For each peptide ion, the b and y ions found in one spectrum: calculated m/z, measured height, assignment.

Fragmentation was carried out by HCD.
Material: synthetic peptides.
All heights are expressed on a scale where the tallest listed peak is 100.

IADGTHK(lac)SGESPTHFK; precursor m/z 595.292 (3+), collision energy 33
147.113 60 y1
185.128 29 b2
294.181 18 y2
300.155 3 b3
315.174 5 y5++
357.177 3 b4
431.240 16 y3
532.288 6 y4
578.267 2 b11++
629.341 22 y5
663.826 24 y11++
714.349 7 y12++
716.373 17 y6
742.860 29 y13++
800.374 63 y14++
835.892 100 y15++
845.415 3 y7
902.437 17 y8
989.469 49 y9
1068.496 3 b10
1189.585 27 y10
1326.644 4 y11

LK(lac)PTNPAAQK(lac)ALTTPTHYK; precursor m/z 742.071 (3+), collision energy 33
147.113 8 y1
310.176 15 y2
313.679 3 b5++
314.207 100 b2
323.171 4 y5++
362.205 15 b6++
373.695 3 y6++
397.724 8 b7++
411.260 4 b3
424.219 4 y7++
433.243 4 b8++
447.235 27 y3
480.761 4 y8++
497.272 3 b9++
548.283 7 y4
597.330 11 b10++
616.338 5 y10++
626.351 43 b5
645.336 100 y5
689.390 7 b12++
715.886 4 y12++
746.383 49 y6
794.441 4 b7
799.930 56 y14++
847.431 78 y7
856.952 17 y15++
865.478 12 b8
907.476 4 y16++
956.002 68 y17++
960.515 78 y8
993.536 13 b9
1031.552 98 y9
1231.668 65 y10
1359.727 28 y11
1430.764 30 y12
1501.801 6 y13
1598.854 39 y14
1712.897 4 y15

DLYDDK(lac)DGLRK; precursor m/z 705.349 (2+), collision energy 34
147.113 21 y1
229.118 47 b2
303.214 10 y2
392.182 7 b3
394.735 9 y6++
452.248 12 y7++
473.319 54 y4
509.762 12 y8++
588.346 21 y5
591.293 51 y9++
647.836 9 y10++
788.462 36 y6
903.489 50 y7
1018.516 100 y8
1181.580 64 y9

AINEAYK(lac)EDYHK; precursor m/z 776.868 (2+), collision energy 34
147.113 19 y1
185.128 45 b2
284.172 46 y2
299.171 40 b3
428.214 19 b4
447.235 38 y3
499.251 7 b5
527.746 6 y7++
562.262 23 y4
563.264 11 y8++
684.807 4 y10++
691.305 44 y5
891.421 67 y6
1054.484 100 y7
1125.521 78 y8
1254.564 22 y9
1368.607 44 y10

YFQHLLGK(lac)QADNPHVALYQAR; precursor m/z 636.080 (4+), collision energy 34
175.119 18 y1
246.156 5 y2
288.632 1 b4++
311.139 6 b2
345.174 2 b5++
361.203 2 y6++
374.215 8 y3
439.198 6 b3
479.267 24 y8++
527.793 36 y9++
530.285 2 b8++
537.278 21 y4
561.625 2 y14+++
576.257 18 b4
584.815 9 y10++
594.314 1 b9++
618.327 21 y16+++
642.328 13 y11++
650.362 23 y5
677.847 38 y12++
689.341 39 b5
701.708 7 y18+++
721.399 100 y6
741.876 15 y13++
744.394 1 y19+++
793.417 3 y20+++
802.425 25 b6
820.468 67 y7
841.934 4 y14++
859.446 14 b7
870.445 18 y15++
926.987 12 y16++
946.476 4 b16++
957.526 23 y8
983.529 5 y17++
1052.058 2 y18++
1054.579 45 y9
1059.562 10 b8
1168.622 9 y10
1187.621 2 b9
1283.649 6 y11
1354.686 5 y12
1482.745 3 y13

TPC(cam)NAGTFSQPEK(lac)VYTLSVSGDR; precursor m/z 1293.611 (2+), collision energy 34
175.119 23 y1
199.108 6 b2
434.199 23 y4
533.268 13 y5
601.240 18 b6
620.300 31 y6
733.384 12 y7
834.432 25 y8
997.495 34 y9
1096.563 27 y10
1296.679 18 y11
1522.775 100 y13
1650.833 16 y14
1737.865 19 y15
1884.934 14 y16

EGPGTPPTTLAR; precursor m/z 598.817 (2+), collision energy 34
175.119 7 y1
187.071 4 b2
246.156 1 y2
284.124 1 b3
329.698 4 y6++
341.146 1 b4
359.240 1 y3
378.224 25 y7++
428.748 1 y8++
442.193 2 b5
460.288 2 y4
505.785 2 y10++
561.336 3 y5
658.388 20 y6
755.441 100 y7
856.489 7 y8
913.510 8 y9
1010.563 1 y10

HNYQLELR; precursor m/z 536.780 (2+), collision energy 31
175.119 30 y1
252.109 79 b2
272.119 1 b4++
288.203 46 y2
328.661 1 b5++
393.182 1 b6++
411.229 1 y6++
415.172 9 b3
417.246 5 y3
468.251 1 y7++
530.330 13 y4
543.231 7 b4
656.315 7 b5
658.388 20 y5
785.358 15 b6
821.452 80 y6
898.442 1 b7
935.495 100 y7

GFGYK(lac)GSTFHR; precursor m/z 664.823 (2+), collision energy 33
175.119 21 y1
205.097 14 b2
262.119 20 b3
312.178 9 y2
425.182 2 b4
452.735 16 y7++
459.246 7 y3
534.267 4 y8++
560.294 9 y4
562.778 10 y9++
625.298 2 b5
636.312 3 y10++
647.326 11 y5
704.347 100 y6
870.399 2 b8
904.464 54 y7
1067.527 7 y8
1124.548 27 y9

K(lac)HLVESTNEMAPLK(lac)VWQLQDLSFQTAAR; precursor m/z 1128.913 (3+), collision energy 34
175.119 100 y1
317.193 23 y3
338.182 22 b2
546.299 35 y5
693.368 42 y6
780.400 40 y7
893.484 53 y8
1008.511 36 y9
1110.543 38 b9
1136.569 67 y10
1241.583 46 b10
1249.654 95 y11
1312.620 83 b11
1377.712 59 y12
1563.791 60 y13

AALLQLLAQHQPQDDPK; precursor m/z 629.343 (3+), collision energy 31
143.081 20 b2
147.113 15 y1
244.166 100 y2
256.166 37 b3
359.193 7 y3
414.198 1 y7++
474.219 4 y4
482.728 1 y8++
497.308 4 b5
546.757 2 y9++
582.276 6 y10++
594.348 3 b11++
602.278 3 y5
610.392 3 b6
638.818 6 y11++
695.360 8 y12++
699.331 16 y6
759.389 4 y13++
815.931 8 y14++
821.931 3 b15++
827.389 3 y7
872.473 6 y15++
907.992 2 y16++
964.448 6 y8
1059.631 1 b10
1092.507 1 y9
1163.544 5 y10
1187.690 1 b11
1276.628 2 y11
1389.712 3 y12

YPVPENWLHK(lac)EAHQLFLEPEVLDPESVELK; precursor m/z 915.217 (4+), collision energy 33
147.113 6 y1
260.197 9 y2
261.123 31 b2
360.192 16 b3
389.239 7 y3
401.221 14 y7++
458.735 2 y8++
488.308 4 y4
558.607 1 b13+++
568.780 1 b9++
575.340 12 y5
586.287 2 b5
601.293 16 b14+++
629.332 1 y11++
638.988 14 b15+++
668.838 2 b10++
677.859 13 y12++
688.011 8 b16+++
700.330 2 b6
704.383 6 y6
725.706 3 b17+++
733.359 2 b11++
742.380 1 y13++
768.720 5 b18+++
768.878 3 b12++
801.071 2 b19+++
801.435 100 y7
837.407 11 b13++
844.085 1 b20+++
886.409 1 b7
901.436 27 b14++
916.462 45 y8
957.979 26 b15++
999.493 3 b8
1029.546 38 y9
1031.513 28 b16++
1061.557 1 y18++
1088.055 17 b17++
1128.615 17 y10
1136.552 4 b9
1152.576 37 b18++
1201.102 1 b19++
1257.657 7 y11
1265.624 10 b20++
1315.158 2 b21++
1336.668 3 b10
1354.710 25 y12
1429.213 1 b23++
1465.711 4 b11
1483.753 2 y13
1536.748 3 b12
1596.837 1 y14
1673.807 2 b13
1801.866 1 b14
1914.950 1 b15

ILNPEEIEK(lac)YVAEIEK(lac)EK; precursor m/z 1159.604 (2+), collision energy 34
147.113 15 y1
227.175 61 b2
276.155 19 y2
341.218 47 b3
476.271 83 y3
605.314 63 y4
696.356 20 b6
718.398 40 y5
809.440 8 b7
847.441 47 y6
918.478 96 y7
1017.546 68 y8
1180.610 100 y9
1380.726 55 y10
1509.768 48 y11
1622.852 31 y12
1751.895 14 y13